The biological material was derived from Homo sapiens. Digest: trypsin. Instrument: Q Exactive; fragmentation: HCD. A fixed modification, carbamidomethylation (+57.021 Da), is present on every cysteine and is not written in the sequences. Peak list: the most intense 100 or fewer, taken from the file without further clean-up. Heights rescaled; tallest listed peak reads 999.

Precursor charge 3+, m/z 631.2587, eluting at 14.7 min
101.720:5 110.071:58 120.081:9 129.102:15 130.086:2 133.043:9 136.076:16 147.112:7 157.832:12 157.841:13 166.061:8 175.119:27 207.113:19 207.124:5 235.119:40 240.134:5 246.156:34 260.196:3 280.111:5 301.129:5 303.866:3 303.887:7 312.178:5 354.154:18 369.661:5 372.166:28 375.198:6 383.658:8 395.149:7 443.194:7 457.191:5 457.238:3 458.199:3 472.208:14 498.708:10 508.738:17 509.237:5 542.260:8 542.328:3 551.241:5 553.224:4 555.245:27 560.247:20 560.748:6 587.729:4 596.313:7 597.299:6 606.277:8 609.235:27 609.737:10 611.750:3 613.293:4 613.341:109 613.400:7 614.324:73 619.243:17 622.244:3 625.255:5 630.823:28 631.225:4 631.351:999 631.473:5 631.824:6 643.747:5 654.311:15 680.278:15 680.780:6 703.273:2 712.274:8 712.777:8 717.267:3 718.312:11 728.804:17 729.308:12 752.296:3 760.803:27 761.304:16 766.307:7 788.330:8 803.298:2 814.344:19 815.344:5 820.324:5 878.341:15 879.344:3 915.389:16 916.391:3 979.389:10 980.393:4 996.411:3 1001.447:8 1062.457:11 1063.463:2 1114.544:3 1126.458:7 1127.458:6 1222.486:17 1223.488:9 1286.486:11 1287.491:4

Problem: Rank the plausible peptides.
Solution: {"AYHPHCFTCVM[+15.9949]CHR": "firm, 99%"}

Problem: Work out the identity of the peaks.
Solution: y1 = 175.119, y2 = 312.178, y3 = 472.208, y4 = 619.243, y5 = 718.312, y6 = 878.341, y7 = 979.389, y8 = 1126.458, y9 = 1286.486, y9 2+ = 643.747, y10 2+ = 712.274, y11 2+ = 760.803, y12 3+ = 553.224, b3 = 372.166, b5 = 606.277, b6 = 766.307, b6 2+ = 383.658, b7 2+ = 457.191, b9 2+ = 587.729, y4-CH4SO = 555.245, y5-CH4SO = 654.311, y6-CH4SO = 814.344, y7-CH4SO = 915.389, y8-CH4SO = 1062.457, y9-CH4SO = 1222.486, y9-CH4SO 2+ = 611.750, y10-CH4SO 2+ = 680.278, y10-H2O 2+ = 703.273, y11-CH4SO 2+ = 728.804, y11-NH3 2+ = 752.296, y12-H2O 2+ = 820.324, b3-H2O = 354.154, b8-H2O = 996.411, b8-H2O 2+ = 498.708, a2 = 207.113, parent-H2O 3+ = 625.255, internal PHC = 395.149, internal PHCFTC = 803.298, H immonium = 110.071, F immonium = 120.081, C(cam) immonium = 133.043, Y immonium = 136.076, y10-CH4SO 2+ 13C = 680.780, y10 2+ 13C = 712.777, y11-CH4SO 2+ 13C = 729.308, y11 2+ 13C = 761.304, y6-CH4SO 13C = 815.344, y6 13C = 879.344, y7-CH4SO 13C = 916.391, y7 13C = 980.393, y8-CH4SO 13C = 1063.463, y8 13C = 1127.458, y9-CH4SO 13C = 1223.488, y9 13C = 1287.491